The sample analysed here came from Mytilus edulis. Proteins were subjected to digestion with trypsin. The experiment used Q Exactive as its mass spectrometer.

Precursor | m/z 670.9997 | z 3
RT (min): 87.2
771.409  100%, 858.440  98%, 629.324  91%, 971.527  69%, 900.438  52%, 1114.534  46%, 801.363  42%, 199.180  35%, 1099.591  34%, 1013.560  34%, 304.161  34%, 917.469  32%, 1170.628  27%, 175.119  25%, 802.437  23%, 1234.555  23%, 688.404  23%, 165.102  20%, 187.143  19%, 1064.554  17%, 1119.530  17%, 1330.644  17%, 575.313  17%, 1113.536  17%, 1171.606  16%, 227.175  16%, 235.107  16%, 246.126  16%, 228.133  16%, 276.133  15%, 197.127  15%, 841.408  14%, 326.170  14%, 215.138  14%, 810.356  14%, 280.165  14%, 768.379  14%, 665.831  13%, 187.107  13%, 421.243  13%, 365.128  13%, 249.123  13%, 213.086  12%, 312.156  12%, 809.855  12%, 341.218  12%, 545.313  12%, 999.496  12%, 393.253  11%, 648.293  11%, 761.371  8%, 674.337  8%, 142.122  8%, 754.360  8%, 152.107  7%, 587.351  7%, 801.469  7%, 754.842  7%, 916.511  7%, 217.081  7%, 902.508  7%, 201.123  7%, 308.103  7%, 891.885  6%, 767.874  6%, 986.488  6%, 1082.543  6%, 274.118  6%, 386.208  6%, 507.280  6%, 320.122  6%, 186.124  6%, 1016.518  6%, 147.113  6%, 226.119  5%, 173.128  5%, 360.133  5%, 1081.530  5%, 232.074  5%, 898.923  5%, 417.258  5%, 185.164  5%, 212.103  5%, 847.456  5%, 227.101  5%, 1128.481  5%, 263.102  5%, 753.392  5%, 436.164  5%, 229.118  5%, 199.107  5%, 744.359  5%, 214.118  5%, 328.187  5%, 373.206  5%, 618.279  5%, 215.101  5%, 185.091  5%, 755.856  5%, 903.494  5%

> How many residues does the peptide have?
Peptide length = 17 residues.

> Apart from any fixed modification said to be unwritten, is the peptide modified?
Affirmative: carbamidomethylation on C7.

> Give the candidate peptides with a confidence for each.
LTDFGFC[+57.0215]AQLSPEQNKR
P(correct): 90%

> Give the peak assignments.
175.12 = y1 | 417.26 = y3 | 545.31 = y4 | 771.41 = y6 | 386.21 = y6(2+) | 858.44 = y7 | 971.53 = y8 | 1099.59 = y9 | 1170.63 = y10 | 1330.64 = y11 | 665.83 = y11(2+) | 767.87 = y13(2+) | 841.41 = y14(2+) | 898.92 = y15(2+) | 215.14 = b2 | 753.39 = y6-H2O | 197.13 = b2-H2O | 312.16 = b3-H2O | 187.14 = a2 | 320.12 = DFG internal | 360.13 = C[+57.0215]AQ internal | 365.13 = GFC[+57.0215] internal | 436.16 = GFC[+57.0215]A internal

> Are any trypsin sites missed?
The enzyme failed to cut after K16, giving a count of 1.